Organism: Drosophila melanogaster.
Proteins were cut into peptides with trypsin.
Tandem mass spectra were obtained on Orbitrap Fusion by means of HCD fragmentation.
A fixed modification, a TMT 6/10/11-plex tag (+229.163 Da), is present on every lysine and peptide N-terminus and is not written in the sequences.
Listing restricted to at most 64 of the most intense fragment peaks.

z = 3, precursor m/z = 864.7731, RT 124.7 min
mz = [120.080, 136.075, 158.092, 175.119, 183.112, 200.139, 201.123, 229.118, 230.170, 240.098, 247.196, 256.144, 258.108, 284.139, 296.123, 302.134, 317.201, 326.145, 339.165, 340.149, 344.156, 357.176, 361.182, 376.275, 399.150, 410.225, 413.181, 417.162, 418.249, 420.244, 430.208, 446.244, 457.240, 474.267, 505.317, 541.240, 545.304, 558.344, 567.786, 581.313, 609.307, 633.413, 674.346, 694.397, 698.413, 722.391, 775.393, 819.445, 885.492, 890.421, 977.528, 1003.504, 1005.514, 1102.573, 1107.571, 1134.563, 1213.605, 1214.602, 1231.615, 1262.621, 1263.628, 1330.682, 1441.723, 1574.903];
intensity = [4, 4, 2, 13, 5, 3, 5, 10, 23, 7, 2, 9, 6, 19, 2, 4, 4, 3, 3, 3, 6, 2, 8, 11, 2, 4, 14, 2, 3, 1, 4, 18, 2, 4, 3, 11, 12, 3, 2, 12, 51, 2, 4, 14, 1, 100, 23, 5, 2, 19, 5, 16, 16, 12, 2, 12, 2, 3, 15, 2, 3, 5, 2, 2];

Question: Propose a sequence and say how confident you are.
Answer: SEYLPWEQVEVLDTEALGER
Estimated confidence: confident

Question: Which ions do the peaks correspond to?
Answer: 722.39 (b4+) | 609.31 (b3+) | 775.39 (y7+) | 230.17 (intact tag) | 284.14 (internal PW) | 890.42 (y8+) | 446.24 (b2+) | 1003.50 (y9+) | 1005.51 (b6+) | 1231.62 (y11+) | 413.18 (internal PWE) | 694.40 (a4+) | 175.12 (y1+) | 581.31 (a3+) | 545.30 (y5+) | 1102.57 (y10+) | 1134.56 (b7+) | 541.24 (internal PWEQ) | 229.12 (internal VE) | 256.14 (internal PW-CO) | 361.18 (y3+) | 240.10 (internal EQ-H2O) | 344.16 (y3-NH3+) | 258.11 (internal EQ) | 819.45 (b5+) | 977.53 (a6+) | 1330.68 (y12+) | 201.12 (internal VE-CO) | 674.35 (y6+) | 302.13 (internal TEA) | 474.27 (y4+) | 136.08 (immonium Y) | 317.20 (b1+) | 418.25 (a2+) | 339.17 (internal EQV-H2O) | 357.18 (internal EQV) | 457.24 (y4-NH3+) | 1262.62 (b8+) | 158.09 (y1-NH3+) | 1213.61 (y11-H2O+) | 1441.72 (y13-NH3+) | 417.16 (internal DTEA)

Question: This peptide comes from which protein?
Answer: RH33377p (anon-WO0172774.52, Q9VTY5), residues 113 to 132.

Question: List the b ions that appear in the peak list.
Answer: b1, b2, b3, b4, b5, b6, b7 and b8.

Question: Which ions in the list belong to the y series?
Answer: y1, y3, y4, y5, y6, y7, y8, y9, y10, y11 and y12.